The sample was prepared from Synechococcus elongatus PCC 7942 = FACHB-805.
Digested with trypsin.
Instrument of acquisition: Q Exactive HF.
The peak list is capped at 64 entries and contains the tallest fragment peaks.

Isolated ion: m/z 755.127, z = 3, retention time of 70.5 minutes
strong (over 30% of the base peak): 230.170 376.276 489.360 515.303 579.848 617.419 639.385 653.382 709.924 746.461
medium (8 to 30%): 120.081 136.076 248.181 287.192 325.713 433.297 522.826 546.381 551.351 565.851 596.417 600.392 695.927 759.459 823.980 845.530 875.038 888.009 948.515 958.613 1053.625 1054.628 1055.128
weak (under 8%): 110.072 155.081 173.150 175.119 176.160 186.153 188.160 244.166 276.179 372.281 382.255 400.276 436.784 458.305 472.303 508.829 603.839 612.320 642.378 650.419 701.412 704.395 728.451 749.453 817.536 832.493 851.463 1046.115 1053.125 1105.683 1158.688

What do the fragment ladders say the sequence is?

A neutral mass of 2262.359 Da follows from the precursor at m/z 755.127 with charge 3+.

In the y series, reading runs from the C-terminus and begins at water plus a proton (19.018):
y1 376.276: +357.258 = K(+229.16)
y2 489.360: +113.084 = L/I
y3 617.419: +128.059 = Q
y4 746.461: +129.042 = E
y5 845.530: +99.069 = V
y6 958.613: +113.083 = L/I
y7 1105.683: +147.070 = F
Between the last y ion and the whole peptide (MH+): 1157.68 = a stretch of undetermined residues

From the N-terminus, the b series, with one proton (1.007) as its origin:
b1 287.192: +286.185 = G with the terminal +229.16
b2 400.276: +113.084 = L/I
b3 515.303: +115.027 = D
b ion 1158.688: +643.385 = a stretch of undetermined residues

Partial sequence: (+229.16)-GLD(643.385 Da)FLVEQLK(+229.16). L stands for leucine or isoleucine, which have the same mass.

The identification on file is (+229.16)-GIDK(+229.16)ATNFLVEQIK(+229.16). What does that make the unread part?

K(+229.16)ATN accounts for the 643.385 gap (calc. 643.386).
Whole peptide: calculated 2262.356 Da, measured 2262.359.

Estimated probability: 99%
Ions assigned:
m/z 376.28: y1 +K(+229.16)
m/z 489.36: y2 +I
m/z 617.42: y3 +Q
m/z 746.46: y4 +E
m/z 845.53: y5 +V
m/z 958.61: y6 +L
m/z 1105.68: y7 +F
m/z 875.04: y11^2+
m/z 287.19: b1 +(+229.16)-G
m/z 400.28: b2 +I
m/z 515.30: b3 +D
m/z 436.78: b4^2+ +K(+229.16)
m/z 472.30: b5^2+ +A
m/z 522.83: b6^2+ +T
m/z 1158.69: b7 +N
m/z 579.85: b7^2+
m/z 653.38: b8^2+ +F
m/z 709.92: b9^2+ +L
m/z 759.46: b10^2+ +V
m/z 823.98: b11^2+ +E
m/z 888.01: b12^2+ +Q
m/z 600.39: y3-NH3
m/z 728.45: y4-H2O
m/z 701.41: b9-NH3^2+
m/z 372.28: a2
m/z 749.45: parent-NH3^3+
m/z 120.08: imm F
m/z 230.17: tag ion